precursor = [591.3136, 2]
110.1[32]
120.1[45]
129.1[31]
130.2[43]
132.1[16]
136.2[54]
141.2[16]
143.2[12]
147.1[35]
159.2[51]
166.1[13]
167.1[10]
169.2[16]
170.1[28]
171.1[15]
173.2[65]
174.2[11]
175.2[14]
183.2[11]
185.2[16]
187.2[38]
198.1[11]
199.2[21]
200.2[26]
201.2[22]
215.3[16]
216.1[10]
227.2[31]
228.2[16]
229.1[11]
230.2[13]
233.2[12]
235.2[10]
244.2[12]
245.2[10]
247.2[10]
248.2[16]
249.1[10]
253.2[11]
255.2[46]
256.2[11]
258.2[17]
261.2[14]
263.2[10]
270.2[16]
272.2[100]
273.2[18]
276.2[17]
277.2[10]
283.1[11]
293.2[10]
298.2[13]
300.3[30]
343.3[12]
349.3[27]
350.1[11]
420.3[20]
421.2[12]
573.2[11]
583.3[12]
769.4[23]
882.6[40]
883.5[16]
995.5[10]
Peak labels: {"147.1": "y1 +K", "248.2": "y2 +T", "349.3": "y3 +T", "420.3": "y4 +A", "583.3": "y5 +Y", "769.4": "y7 +GE", "882.6": "y8 +L", "995.5": "y9 +I", "300.3": "b2 +WI", "129.1": "y1-18", "130.2": "y1-17", "230.2": "y2-18", "272.2": "a2", "136.2": "imm(Y)", "883.5": "y8 iso1"}
Candidate: WILGEYATTK 99%
Mods: none
Chemical formula: C56H84N12O16
Explained intensity: 35%
Bonds covered: 8 of 9
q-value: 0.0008
Source protein: Coatomer subunit beta (LOC725057, A0A7M7MM85)
Location: 460-469
Species: Apis mellifera
Termini: one end was not made by the enzyme
Residues whose order the peaks leave open: G4-E5

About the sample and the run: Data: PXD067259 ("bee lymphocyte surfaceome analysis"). In terms of species, the sample is from Apis mellifera. Recorded for this sample: material: hemocytes; extract: cell-surface tryptic shaving peptides. Proteins were proteolysed with trypsin. The fragmentation method was HCD, and the measurements were made on Orbitrap Exploris 240. Expect fragment mass errors of up to 0.5 m/z.